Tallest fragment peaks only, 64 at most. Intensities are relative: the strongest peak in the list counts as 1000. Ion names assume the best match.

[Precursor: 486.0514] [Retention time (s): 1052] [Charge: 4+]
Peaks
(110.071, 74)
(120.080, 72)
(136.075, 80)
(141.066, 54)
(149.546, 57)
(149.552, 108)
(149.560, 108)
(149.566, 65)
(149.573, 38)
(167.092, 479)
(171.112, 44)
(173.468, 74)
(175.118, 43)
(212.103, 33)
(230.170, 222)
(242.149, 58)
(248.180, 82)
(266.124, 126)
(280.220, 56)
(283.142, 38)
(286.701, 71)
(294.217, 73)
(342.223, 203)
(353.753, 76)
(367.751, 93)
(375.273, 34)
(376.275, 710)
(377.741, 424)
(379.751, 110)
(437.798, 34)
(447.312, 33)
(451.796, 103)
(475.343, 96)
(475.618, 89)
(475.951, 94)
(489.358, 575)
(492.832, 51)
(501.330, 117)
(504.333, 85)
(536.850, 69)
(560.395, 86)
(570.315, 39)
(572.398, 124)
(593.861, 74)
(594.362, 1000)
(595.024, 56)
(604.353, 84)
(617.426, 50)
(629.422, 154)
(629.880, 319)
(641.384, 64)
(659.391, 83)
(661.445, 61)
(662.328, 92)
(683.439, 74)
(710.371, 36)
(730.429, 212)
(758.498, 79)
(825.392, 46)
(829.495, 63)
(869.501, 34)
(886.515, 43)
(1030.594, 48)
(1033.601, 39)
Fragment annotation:
y1 +K[TMT6plex]: 376.275
y2 +I: 489.358
y3 +H[Carbamidomethyl]: 683.439
y3²⁺: 342.223
y4²⁺ +A: 377.741
y5 +D: 869.501
y9²⁺: 604.353
b1²⁺ +[TMT6plex]-K[TMT6plex]: 294.217
b2²⁺ +F: 367.751
b4²⁺ +PA: 451.796
b5²⁺ +V: 501.330
b6²⁺ +A: 536.850
b7²⁺ +D: 594.362
b8²⁺ +A: 629.880
int. AV: 171.112
int. AVA: 242.149
int. AH[Carbamidomethyl]: 266.124
H immonium: 110.071
F immonium: 120.080
whole tag: 230.170
Candidate peptides:
- [TMT6plex]-K[TMT6plex]FPAVADAH[Carbamidomethyl]IK[TMT6plex], 0.90
Formula: C82[13C]12H152N19[15N]3O21
Monoisotopic mass: 1940.1816 Da
Intensity explained: 56%
Cleavages seen: 9 of 10
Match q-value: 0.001
From protein: MICOS complex subunit (CTHT_0053080, G0SDV0)
Location: 212-222

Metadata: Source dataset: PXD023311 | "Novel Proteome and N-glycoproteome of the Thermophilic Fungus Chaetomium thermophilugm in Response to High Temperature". This one is from Thermochaetoides thermophila. Conditions of this sample: strain: CGMCC 3.17990; material: mycelium; medium: CCM medium; time: 3 days growth; temperature: 30, 50 and 55 °C mixed in one TMT set; fraction: 1. The digestion used trypsin. For these measurements the instrument was Q Exactive Plus and fragmentation was done by HCD.